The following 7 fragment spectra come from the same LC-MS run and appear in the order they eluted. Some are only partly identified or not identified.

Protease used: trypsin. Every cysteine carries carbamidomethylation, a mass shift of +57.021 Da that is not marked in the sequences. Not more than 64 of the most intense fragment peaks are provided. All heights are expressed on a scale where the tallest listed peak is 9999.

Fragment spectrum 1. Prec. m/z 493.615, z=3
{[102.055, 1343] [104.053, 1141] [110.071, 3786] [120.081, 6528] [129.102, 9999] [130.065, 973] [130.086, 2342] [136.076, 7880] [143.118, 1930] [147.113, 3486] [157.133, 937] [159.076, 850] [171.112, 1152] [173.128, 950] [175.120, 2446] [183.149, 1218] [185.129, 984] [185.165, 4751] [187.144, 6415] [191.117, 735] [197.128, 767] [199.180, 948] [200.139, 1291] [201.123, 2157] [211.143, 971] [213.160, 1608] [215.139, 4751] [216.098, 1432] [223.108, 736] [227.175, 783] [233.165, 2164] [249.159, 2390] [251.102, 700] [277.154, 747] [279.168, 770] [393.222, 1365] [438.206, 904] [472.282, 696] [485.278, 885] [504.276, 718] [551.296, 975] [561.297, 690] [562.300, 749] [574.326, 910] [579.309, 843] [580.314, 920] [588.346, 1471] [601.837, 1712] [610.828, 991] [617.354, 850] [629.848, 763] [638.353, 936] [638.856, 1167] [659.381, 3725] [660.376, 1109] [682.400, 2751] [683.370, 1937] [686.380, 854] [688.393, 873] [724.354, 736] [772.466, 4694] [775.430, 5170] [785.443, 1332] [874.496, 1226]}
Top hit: unknown
Precursor neutral mass: 1477.823 Da

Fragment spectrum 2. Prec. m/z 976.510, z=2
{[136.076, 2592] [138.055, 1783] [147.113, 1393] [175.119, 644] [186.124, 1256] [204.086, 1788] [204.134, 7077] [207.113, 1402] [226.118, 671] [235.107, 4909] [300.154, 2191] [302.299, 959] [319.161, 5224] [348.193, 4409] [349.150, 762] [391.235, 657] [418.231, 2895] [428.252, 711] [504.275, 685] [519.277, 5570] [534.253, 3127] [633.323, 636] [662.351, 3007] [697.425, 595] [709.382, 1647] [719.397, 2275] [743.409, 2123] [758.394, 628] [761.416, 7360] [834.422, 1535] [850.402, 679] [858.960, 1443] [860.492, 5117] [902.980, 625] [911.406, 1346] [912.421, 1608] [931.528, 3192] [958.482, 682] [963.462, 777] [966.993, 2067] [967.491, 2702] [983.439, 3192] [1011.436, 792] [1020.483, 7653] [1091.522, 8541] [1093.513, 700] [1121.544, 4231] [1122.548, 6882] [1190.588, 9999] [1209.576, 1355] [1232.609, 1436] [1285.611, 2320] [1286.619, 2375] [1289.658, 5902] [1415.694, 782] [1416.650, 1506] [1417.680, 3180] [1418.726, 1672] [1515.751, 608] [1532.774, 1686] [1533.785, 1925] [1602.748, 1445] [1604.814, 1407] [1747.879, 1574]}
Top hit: YALADKVVAGEDSITVDGK as its M+1 isotope - 99%
PTMs: none
Precursor neutral mass: 1951.005 Da (M+1 peak)
Assignments:
{[136.076, 2592][Y immonium] [138.055, 1783][unknown] [147.113, 1393][y1] [175.119, 644][unknown] [186.124, 1256][y2-18] [204.086, 1788][unknown] [204.134, 7077][y2] [207.113, 1402][a2] [226.118, 671][unknown] [235.107, 4909][b2] [300.154, 2191][int. LAD] [302.299, 959][unknown] [319.161, 5224][y3] [348.193, 4409][b3] [349.150, 762][unknown] [391.235, 657][unknown] [418.231, 2895][y4] [428.252, 711][int. LADK] [504.275, 685][unknown] [519.277, 5570][y5] [534.253, 3127][b5] [633.323, 636][unknown] [662.351, 3007][b6] [697.425, 595][unknown] [709.382, 1647][y14^2+] [719.397, 2275][y7] [743.409, 2123][b7-18] [758.394, 628][b15-18^2+] [761.416, 7360][b7] [834.422, 1535][y8] [850.402, 679][unknown] [858.960, 1443][y17^2+] [860.492, 5117][b8] [902.980, 625][unknown] [911.406, 1346][unknown] [912.421, 1608][unknown] [931.528, 3192][b9] [958.482, 682][unknown] [963.462, 777][y9] [966.993, 2067][prec-18^2+] [967.491, 2702][prec-17^2+] [983.439, 3192][unknown] [1011.436, 792][unknown] [1020.483, 7653][y10] [1091.522, 8541][y11] [1093.513, 700][unknown] [1121.544, 4231][unknown] [1122.548, 6882][unknown] [1190.588, 9999][y12] [1209.576, 1355][unknown] [1232.609, 1436][b12] [1285.611, 2320][unknown] [1286.619, 2375][unknown] [1289.658, 5902][y13] [1415.694, 782][b14-17] [1416.650, 1506][unknown] [1417.680, 3180][unknown] [1418.726, 1672][unknown] [1515.751, 608][b15-18] [1532.774, 1686][y15] [1533.785, 1925][b15] [1602.748, 1445][unknown] [1604.814, 1407][unknown] [1747.879, 1574][b17]}

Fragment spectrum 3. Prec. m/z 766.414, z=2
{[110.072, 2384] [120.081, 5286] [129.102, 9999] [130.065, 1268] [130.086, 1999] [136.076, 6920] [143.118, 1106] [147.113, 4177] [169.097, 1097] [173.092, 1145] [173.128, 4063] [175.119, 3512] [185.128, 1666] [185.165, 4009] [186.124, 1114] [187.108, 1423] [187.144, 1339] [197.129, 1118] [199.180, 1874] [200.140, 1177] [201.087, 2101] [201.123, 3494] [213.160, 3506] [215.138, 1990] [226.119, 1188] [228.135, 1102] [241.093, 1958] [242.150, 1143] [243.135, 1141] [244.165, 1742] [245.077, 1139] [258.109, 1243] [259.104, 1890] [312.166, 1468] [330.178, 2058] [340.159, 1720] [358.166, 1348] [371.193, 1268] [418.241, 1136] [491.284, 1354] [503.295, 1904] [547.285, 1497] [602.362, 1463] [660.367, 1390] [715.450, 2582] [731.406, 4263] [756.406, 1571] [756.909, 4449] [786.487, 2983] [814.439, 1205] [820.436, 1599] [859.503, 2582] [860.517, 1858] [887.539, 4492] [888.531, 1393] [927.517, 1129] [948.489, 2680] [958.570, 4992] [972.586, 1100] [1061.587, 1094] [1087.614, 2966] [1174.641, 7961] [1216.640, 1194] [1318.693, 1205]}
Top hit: EALDELKAIEGVSR as its M+2 isotope - 98%
PTMs: none
Precursor neutral mass: 1530.813 Da (M+2 peak)
Assignments:
{[110.072, 2384][unknown] [120.081, 5286][unknown] [129.102, 9999][unknown] [130.065, 1268][unknown] [130.086, 1999][unknown] [136.076, 6920][unknown] [143.118, 1106][unknown] [147.113, 4177][unknown] [169.097, 1097][unknown] [173.092, 1145][a2] [173.128, 4063][unknown] [175.119, 3512][y1] [185.128, 1666][unknown] [185.165, 4009][unknown] [186.124, 1114][unknown] [187.108, 1423][unknown] [187.144, 1339][unknown] [197.129, 1118][unknown] [199.180, 1874][unknown] [200.140, 1177][unknown] [201.087, 2101][b2] [201.123, 3494][unknown] [213.160, 3506][unknown] [215.138, 1990][unknown] [226.119, 1188][unknown] [228.135, 1102][unknown] [241.093, 1958][unknown] [242.150, 1143][unknown] [243.135, 1141][unknown] [244.165, 1742][unknown] [245.077, 1139][unknown] [258.109, 1243][unknown] [259.104, 1890][unknown] [312.166, 1468][unknown] [330.178, 2058][unknown] [340.159, 1720][unknown] [358.166, 1348][unknown] [371.193, 1268][unknown] [418.241, 1136][y4] [491.284, 1354][unknown] [503.295, 1904][unknown] [547.285, 1497][y5] [602.362, 1463][unknown] [660.367, 1390][y6] [715.450, 2582][unknown] [731.406, 4263][y7] [756.406, 1571][prec-18^2+] [756.909, 4449][prec-17^2+] [786.487, 2983][unknown] [814.439, 1205][unknown] [820.436, 1599][unknown] [859.503, 2582][y8] [860.517, 1858][unknown] [887.539, 4492][unknown] [888.531, 1393][unknown] [927.517, 1129][unknown] [948.489, 2680][unknown] [958.570, 4992][unknown] [972.586, 1100][y9] [1061.587, 1094][unknown] [1087.614, 2966][unknown] [1174.641, 7961][unknown] [1216.640, 1194][y11] [1318.693, 1205][unknown]}

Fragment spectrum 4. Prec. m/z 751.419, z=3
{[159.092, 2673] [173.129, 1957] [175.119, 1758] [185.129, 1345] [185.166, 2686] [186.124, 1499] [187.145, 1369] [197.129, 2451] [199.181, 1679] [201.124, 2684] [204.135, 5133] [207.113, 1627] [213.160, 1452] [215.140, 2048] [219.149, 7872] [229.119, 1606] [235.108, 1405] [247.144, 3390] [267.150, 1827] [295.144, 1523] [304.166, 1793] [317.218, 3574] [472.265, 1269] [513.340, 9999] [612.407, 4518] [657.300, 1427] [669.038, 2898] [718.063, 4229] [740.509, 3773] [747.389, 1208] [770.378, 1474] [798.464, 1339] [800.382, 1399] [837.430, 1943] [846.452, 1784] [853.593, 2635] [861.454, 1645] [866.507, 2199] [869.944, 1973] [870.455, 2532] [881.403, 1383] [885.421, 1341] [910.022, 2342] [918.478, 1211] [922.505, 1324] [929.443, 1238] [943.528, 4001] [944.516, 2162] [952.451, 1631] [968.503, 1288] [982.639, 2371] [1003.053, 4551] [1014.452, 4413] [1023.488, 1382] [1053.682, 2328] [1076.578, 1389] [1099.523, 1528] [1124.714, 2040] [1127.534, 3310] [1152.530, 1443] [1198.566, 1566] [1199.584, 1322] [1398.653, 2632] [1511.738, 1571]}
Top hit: VFGESHIDEIAAELKVPVLGK as its M+1 isotope - 99%
PTMs: none
Precursor neutral mass: 2251.235 Da (M+1 peak)
Assignments:
{[159.092, 2673][unknown] [173.129, 1957][unknown] [175.119, 1758][unknown] [185.129, 1345][int. IA] [185.166, 2686][int. VL-28] [186.124, 1499][y2-18] [187.145, 1369][unknown] [197.129, 2451][int. VP] [199.181, 1679][unknown] [201.124, 2684][int. ID-28] [204.135, 5133][y2] [207.113, 1627][unknown] [213.160, 1452][int. VL] [215.140, 2048][unknown] [219.149, 7872][a2] [229.119, 1606][int. ID] [235.108, 1405][unknown] [247.144, 3390][b2] [267.150, 1827][unknown] [295.144, 1523][unknown] [304.166, 1793][b3] [317.218, 3574][y3] [472.265, 1269][unknown] [513.340, 9999][y5] [612.407, 4518][y6] [657.300, 1427][b6] [669.038, 2898][y19^3+] [718.063, 4229][y20^3+] [740.509, 3773][y7] [747.389, 1208][unknown] [770.378, 1474][b7] [798.464, 1339][unknown] [800.382, 1399][unknown] [837.430, 1943][unknown] [846.452, 1784][unknown] [853.593, 2635][y8] [861.454, 1645][b16-17^2+] [866.507, 2199][y16^2+] [869.944, 1973][b16^2+] [870.455, 2532][unknown] [881.403, 1383][unknown] [885.421, 1341][b8] [910.022, 2342][y17^2+] [918.478, 1211][b17^2+] [922.505, 1324][unknown] [929.443, 1238][unknown] [943.528, 4001][unknown] [944.516, 2162][unknown] [952.451, 1631][unknown] [968.503, 1288][unknown] [982.639, 2371][y9] [1003.053, 4551][y19^2+] [1014.452, 4413][b9] [1023.488, 1382][unknown] [1053.682, 2328][y10] [1076.578, 1389][y20^2+] [1099.523, 1528][unknown] [1124.714, 2040][y11] [1127.534, 3310][b10] [1152.530, 1443][unknown] [1198.566, 1566][b11] [1199.584, 1322][unknown] [1398.653, 2632][b13] [1511.738, 1571][b14]}

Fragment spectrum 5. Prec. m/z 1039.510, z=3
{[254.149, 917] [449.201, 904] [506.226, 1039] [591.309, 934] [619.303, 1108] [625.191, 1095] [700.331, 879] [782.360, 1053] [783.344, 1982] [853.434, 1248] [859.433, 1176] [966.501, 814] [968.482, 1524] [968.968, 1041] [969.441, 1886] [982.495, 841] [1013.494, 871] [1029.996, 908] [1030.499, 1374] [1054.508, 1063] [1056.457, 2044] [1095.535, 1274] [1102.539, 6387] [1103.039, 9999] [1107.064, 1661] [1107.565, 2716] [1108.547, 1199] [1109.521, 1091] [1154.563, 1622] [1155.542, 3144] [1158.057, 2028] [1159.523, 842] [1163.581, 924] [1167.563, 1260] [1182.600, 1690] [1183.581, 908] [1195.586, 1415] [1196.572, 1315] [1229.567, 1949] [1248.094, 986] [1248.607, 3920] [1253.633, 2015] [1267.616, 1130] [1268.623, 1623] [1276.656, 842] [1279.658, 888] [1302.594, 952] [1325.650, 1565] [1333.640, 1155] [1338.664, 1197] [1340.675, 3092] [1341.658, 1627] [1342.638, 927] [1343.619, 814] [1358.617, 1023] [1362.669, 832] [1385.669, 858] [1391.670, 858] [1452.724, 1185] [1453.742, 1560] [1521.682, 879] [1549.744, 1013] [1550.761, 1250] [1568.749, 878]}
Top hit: AVYDGIYQPGNPLSDEDGFRTDVLNMVK as its M+3 isotope - 85%
PTMs: none
Precursor neutral mass: 3115.508 Da (M+3 peak)
Assignments:
{[254.149, 917][unknown] [449.201, 904][b4] [506.226, 1039][b5] [591.309, 934][a6] [619.303, 1108][b6] [625.191, 1095][unknown] [700.331, 879][unknown] [782.360, 1053][b7] [783.344, 1982][unknown] [853.434, 1248][unknown] [859.433, 1176][unknown] [966.501, 814][unknown] [968.482, 1524][y17^2+] [968.968, 1041][unknown] [969.441, 1886][unknown] [982.495, 841][unknown] [1013.494, 871][unknown] [1029.996, 908][unknown] [1030.499, 1374][unknown] [1054.508, 1063][unknown] [1056.457, 2044][unknown] [1095.535, 1274][unknown] [1102.539, 6387][y20^2+] [1103.039, 9999][y20^2+ 13C] [1107.064, 1661][unknown] [1107.565, 2716][unknown] [1108.547, 1199][unknown] [1109.521, 1091][unknown] [1154.563, 1622][unknown] [1155.542, 3144][unknown] [1158.057, 2028][y21-17^2+] [1159.523, 842][unknown] [1163.581, 924][unknown] [1167.563, 1260][unknown] [1182.600, 1690][unknown] [1183.581, 908][unknown] [1195.586, 1415][unknown] [1196.572, 1315][unknown] [1229.567, 1949][unknown] [1248.094, 986][y22^2+] [1248.607, 3920][unknown] [1253.633, 2015][unknown] [1267.616, 1130][unknown] [1268.623, 1623][unknown] [1276.656, 842][unknown] [1279.658, 888][y11] [1302.594, 952][unknown] [1325.650, 1565][unknown] [1333.640, 1155][unknown] [1338.664, 1197][unknown] [1340.675, 3092][unknown] [1341.658, 1627][unknown] [1342.638, 927][unknown] [1343.619, 814][unknown] [1358.617, 1023][unknown] [1362.669, 832][unknown] [1385.669, 858][unknown] [1391.670, 858][unknown] [1452.724, 1185][unknown] [1453.742, 1560][unknown] [1521.682, 879][unknown] [1549.744, 1013][unknown] [1550.761, 1250][unknown] [1568.749, 878][unknown]}

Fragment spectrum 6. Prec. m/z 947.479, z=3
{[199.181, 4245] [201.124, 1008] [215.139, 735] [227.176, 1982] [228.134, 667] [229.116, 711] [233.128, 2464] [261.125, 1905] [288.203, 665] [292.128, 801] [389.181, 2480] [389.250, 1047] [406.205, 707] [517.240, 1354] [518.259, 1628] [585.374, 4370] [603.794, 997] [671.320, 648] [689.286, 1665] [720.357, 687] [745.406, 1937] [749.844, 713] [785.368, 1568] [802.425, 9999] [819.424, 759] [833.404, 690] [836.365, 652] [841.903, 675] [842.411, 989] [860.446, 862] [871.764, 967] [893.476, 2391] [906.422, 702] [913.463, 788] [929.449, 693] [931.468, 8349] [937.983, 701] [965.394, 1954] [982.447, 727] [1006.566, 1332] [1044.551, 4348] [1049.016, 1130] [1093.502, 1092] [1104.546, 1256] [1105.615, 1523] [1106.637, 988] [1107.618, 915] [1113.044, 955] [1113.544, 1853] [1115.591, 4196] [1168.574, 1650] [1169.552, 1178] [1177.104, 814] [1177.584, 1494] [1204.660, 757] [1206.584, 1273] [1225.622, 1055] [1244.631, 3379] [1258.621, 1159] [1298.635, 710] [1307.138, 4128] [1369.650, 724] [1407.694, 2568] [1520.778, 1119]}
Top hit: ILPYQQGDFEKLYEALEGCPVTIR as its M+1 isotope - 70%; ILPYQQ(deam)GDFEKLYEALEGCPVTIR - 15%
Precursor neutral mass: 2839.415 Da (M+1 peak)
Assignments, assuming the first:
{[199.181, 4245][a2] [201.124, 1008][int. VT] [215.139, 735][int. TI] [227.176, 1982][b2] [228.134, 667][unknown] [229.116, 711][unknown] [233.128, 2464][int. PY-28] [261.125, 1905][int. PY] [288.203, 665][y2] [292.128, 801][int. YQ] [389.181, 2480][int. PYQ] [389.250, 1047][y3] [406.205, 707][unknown] [517.240, 1354][int. PYQQ] [518.259, 1628][unknown] [585.374, 4370][y5] [603.794, 997][unknown] [671.320, 648][unknown] [689.286, 1665][int. PYQQGD] [720.357, 687][unknown] [745.406, 1937][y6] [749.844, 713][unknown] [785.368, 1568][unknown] [802.425, 9999][y7] [819.424, 759][unknown] [833.404, 690][unknown] [836.365, 652][unknown] [841.903, 675][unknown] [842.411, 989][unknown] [860.446, 862][unknown] [871.764, 967][y22^3+] [893.476, 2391][unknown] [906.422, 702][unknown] [913.463, 788][y8-18] [929.449, 693][unknown] [931.468, 8349][y8] [937.983, 701][unknown] [965.394, 1954][unknown] [982.447, 727][unknown] [1006.566, 1332][unknown] [1044.551, 4348][y9] [1049.016, 1130][y18^2+] [1093.502, 1092][unknown] [1104.546, 1256][y19-17^2+] [1105.615, 1523][unknown] [1106.637, 988][unknown] [1107.618, 915][unknown] [1113.044, 955][y19^2+] [1113.544, 1853][y19^2+ 13C] [1115.591, 4196][y10] [1168.574, 1650][y20-17^2+] [1169.552, 1178][unknown] [1177.104, 814][unknown] [1177.584, 1494][unknown] [1204.660, 757][unknown] [1206.584, 1273][unknown] [1225.622, 1055][unknown] [1244.631, 3379][y11] [1258.621, 1159][y21^2+] [1298.635, 710][y22-17^2+] [1307.138, 4128][y22^2+] [1369.650, 724][unknown] [1407.694, 2568][y12] [1520.778, 1119][y13]}

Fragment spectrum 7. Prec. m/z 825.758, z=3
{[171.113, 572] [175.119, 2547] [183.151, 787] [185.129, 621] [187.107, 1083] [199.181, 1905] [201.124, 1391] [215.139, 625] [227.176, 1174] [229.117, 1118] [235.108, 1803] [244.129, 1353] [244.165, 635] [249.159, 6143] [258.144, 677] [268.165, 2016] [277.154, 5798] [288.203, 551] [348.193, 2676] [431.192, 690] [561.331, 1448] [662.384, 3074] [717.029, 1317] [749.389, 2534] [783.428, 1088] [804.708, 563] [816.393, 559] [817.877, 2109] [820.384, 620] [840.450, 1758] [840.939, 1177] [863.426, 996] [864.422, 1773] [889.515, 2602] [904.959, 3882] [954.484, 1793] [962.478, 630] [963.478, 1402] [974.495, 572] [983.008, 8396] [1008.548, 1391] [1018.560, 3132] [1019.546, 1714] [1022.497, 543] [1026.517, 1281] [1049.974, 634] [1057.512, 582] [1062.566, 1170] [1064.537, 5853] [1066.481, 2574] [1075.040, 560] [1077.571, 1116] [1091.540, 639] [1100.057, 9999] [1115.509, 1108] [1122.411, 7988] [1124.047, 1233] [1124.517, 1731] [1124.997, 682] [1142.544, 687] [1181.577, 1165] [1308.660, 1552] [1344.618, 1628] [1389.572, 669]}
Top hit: no peptide assigned
Precursor neutral mass: 2474.252 Da